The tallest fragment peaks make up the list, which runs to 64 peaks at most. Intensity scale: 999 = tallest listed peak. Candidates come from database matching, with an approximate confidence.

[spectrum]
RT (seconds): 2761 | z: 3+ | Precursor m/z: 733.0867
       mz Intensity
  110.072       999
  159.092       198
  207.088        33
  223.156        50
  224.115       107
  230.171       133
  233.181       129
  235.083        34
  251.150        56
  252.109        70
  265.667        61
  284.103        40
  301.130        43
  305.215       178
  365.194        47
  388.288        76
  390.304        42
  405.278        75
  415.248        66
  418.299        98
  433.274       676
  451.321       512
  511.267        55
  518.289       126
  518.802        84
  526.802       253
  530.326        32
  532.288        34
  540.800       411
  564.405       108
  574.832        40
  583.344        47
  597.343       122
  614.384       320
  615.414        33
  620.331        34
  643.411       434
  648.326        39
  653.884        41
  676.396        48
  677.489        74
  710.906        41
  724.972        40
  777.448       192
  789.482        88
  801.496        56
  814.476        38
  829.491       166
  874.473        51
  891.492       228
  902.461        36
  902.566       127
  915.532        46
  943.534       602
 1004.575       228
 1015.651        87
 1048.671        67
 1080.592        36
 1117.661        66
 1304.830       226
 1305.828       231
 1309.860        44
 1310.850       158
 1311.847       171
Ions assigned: Imm-H = 110.07; b1 = 433.27; b5 = 943.53; y1 = 451.32; b3 = 643.41; b6 2+ = 540.80; y2 = 614.38; y5 = 1004.58; y4 = 891.49; Imm-W = 159.09; y3 = 777.45; intact tag = 305.22; b4 = 829.49; b7 2+ = 597.34; int NH-CO = 224.12; a1 = 405.28; int NH = 252.11; y6 = 1117.66; int HL = 251.15; a4 = 801.50; int PLWN = 511.27; int HL-CO = 223.16; int NHL = 365.19; a5 = 915.53; int WN = 301.13; b8 2+ = 653.88; b9 2+ = 710.91; int PLWNH = 648.33; b6 = 1080.59; b6-NH3 2+ = 532.29; a3 = 615.41; b2 = 530.33
Hits:
- (+304.21)-QPLWNHLLNYYK(+304.21) (prob. 99%)
Chemical formula: C93[13C]14H159N21[15N]4O24; Mass error: +1.9 ppm; Intensity explained: 68%; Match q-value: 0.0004; Source protein: Regulator of nonsense transcripts 1 (UPF1, Q92900); Position in protein: 893-904; Species: Homo sapiens

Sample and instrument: Origin (species): Homo sapiens. enzyme=trypsin. Recorded with HCD fragmentation (instrument: Q Exactive HF).